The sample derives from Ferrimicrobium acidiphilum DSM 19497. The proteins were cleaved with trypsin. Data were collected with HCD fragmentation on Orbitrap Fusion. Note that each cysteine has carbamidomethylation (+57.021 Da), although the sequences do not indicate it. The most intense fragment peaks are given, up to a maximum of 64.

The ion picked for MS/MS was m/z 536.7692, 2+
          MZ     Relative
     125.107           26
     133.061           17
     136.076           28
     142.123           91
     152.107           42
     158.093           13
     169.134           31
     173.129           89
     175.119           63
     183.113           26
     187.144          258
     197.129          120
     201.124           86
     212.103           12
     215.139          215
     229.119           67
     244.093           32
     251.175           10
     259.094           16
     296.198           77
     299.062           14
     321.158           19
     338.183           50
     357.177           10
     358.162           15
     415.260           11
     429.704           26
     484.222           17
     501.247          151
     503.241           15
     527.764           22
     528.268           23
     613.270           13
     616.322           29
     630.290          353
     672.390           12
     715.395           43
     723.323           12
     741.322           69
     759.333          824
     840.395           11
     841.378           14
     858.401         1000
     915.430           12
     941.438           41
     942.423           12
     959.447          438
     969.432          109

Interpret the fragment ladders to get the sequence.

For the precursor at m/z 536.7692 in charge state 2+, the neutral mass is 1071.524 Da.

Series: y; read from: C-terminus; start: water plus a proton (19.018):
y1 175.119: +156.101 = R
y2 338.183: +163.064 = Y
y3 501.247: +163.064 = Y
y4 630.290: +129.043 = E
y5 759.333: +129.043 = E
y6 858.401: +99.068 = V
y7 959.447: +101.046 = T
From: last y ion; to: whole peptide (MH+); difference: 113.08 = L/I

It matches LTVEEYYR, which is 1071.524 Da by calculation. The mass differences alone cannot distinguish L from I.

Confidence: almost certain, 99%
Fragment ions:
ion	m/z
Y immonium	136.076
y1-NH3	158.093
TV-CO internal	173.129
y1	175.119
TV-H2O internal	183.113
a2	187.144
b2-H2O	197.129
TV internal	201.124
b2	215.139
VE internal	229.119
EE internal	259.094
b3-H2O	296.198
y2-NH3	321.158
y2	338.183
VEE internal	358.162
y6++	429.704
y3-NH3	484.222
y3	501.247
p-H2O++	527.764
p-H2O++ iso1	528.268
y4	630.290
y5-H2O	741.322
y5	759.333
y6-H2O	840.395
y6-NH3	841.378
y6	858.401
y7-H2O	941.438
y7-NH3	942.423
y7	959.447
Apparently also in the isolation window: DGAIVLACPR/2 at m/z 536.28, with b3 244.093, b4 357.177, y4 503.241, y5 616.322, y6 715.395